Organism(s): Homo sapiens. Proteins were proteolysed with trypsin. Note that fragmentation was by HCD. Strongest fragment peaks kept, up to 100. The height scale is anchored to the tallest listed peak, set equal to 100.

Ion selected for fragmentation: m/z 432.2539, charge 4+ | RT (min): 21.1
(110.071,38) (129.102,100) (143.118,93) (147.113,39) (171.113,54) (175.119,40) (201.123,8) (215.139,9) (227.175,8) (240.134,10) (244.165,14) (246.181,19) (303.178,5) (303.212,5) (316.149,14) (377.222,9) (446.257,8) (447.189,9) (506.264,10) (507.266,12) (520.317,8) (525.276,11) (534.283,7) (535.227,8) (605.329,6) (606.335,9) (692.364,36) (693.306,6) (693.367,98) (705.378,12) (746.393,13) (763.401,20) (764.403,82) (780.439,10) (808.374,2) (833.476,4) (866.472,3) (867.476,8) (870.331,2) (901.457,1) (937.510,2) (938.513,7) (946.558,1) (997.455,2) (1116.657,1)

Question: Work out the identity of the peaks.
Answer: 129.102 [y1-H2O], 147.113 [y1], 110.071 [immonium H], 692.364 [y12-NH3^2], 246.181 [y2], 705.378 [y6], 780.439 [b7], 227.175 [b2], 833.476 [y7], 946.558 [y8], 1116.657 [y10]

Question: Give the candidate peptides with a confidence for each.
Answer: LLVHM[+15.9949]GLLKSEDKVK
Confidence: 99%
Close rivals: none in contention

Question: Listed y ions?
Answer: y1, y2, y6, y7, y8 and y10.